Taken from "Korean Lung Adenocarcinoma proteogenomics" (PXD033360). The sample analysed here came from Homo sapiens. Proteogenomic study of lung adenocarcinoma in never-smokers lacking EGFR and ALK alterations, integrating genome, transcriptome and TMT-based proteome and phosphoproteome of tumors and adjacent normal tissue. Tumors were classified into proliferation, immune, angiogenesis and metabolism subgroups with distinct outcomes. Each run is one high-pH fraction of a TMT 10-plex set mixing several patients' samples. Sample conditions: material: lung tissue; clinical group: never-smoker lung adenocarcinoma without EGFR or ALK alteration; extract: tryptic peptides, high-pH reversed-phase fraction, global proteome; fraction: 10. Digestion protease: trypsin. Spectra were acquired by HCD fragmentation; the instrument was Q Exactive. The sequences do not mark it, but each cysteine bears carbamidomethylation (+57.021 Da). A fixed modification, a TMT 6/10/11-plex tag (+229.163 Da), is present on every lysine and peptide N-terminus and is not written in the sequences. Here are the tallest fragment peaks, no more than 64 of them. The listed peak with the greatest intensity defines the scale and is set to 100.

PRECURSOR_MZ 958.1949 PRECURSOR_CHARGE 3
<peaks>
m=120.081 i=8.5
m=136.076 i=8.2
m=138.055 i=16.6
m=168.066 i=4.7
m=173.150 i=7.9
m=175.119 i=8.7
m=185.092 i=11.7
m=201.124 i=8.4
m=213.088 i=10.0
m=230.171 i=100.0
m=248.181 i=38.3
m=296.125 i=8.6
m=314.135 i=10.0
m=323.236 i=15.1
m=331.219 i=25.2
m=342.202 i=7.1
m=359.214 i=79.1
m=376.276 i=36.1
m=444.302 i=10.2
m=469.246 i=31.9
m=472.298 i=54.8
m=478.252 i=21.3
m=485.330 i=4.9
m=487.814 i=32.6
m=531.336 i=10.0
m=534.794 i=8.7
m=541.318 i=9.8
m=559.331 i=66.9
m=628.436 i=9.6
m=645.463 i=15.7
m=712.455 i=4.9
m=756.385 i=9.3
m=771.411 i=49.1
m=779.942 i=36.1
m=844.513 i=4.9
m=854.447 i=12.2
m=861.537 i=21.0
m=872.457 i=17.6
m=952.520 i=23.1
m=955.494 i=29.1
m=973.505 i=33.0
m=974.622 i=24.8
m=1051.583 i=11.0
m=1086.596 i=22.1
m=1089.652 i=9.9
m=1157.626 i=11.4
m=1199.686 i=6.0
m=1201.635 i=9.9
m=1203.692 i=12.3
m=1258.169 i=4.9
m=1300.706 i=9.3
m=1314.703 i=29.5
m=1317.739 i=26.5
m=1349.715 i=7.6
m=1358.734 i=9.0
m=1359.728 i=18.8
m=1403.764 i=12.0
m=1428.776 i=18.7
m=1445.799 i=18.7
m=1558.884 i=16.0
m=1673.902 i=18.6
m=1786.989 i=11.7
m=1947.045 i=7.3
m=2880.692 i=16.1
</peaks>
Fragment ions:
185.092  int(SP)
201.124  int(IS)
213.088  int(PD)
230.171  cleaved tag
296.125  int(PDT-H2O)
314.135  int(PDT)
323.236  y3^2
331.219  a1
342.202  int(LLD)
359.214  b1
376.276  y1
444.302  a2
472.298  b2
487.814  y6^2
531.336  a3
541.318  b3-H2O
559.331  b3
628.436  y3-NH3
645.463  y3
771.411  b5
779.942  y11^2
844.513  y5-NH3
854.447  b6-H2O
861.537  y5
872.457  b6
952.520  precursor-NH3^3
955.494  b7-H2O
973.505  b7
974.622  y6
1051.583  y16^2
1086.596  b8
1089.652  y7
1157.626  y18^2
1199.686  b9
1203.692  y8
1300.706  y9-NH3
1314.703  b10
1317.739  y9
1428.776  y10-NH3
1445.799  y10
1558.884  y11
1673.902  y12
1786.989  y13
Match: EISPDTTLLDLQNNDISELRK - 99%
Formula: C118[13C]8H212N30[15N]2O43
Calculated mass: 2871.5595 Da
Matched intensity: 79%
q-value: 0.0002
Protein's organism: Homo sapiens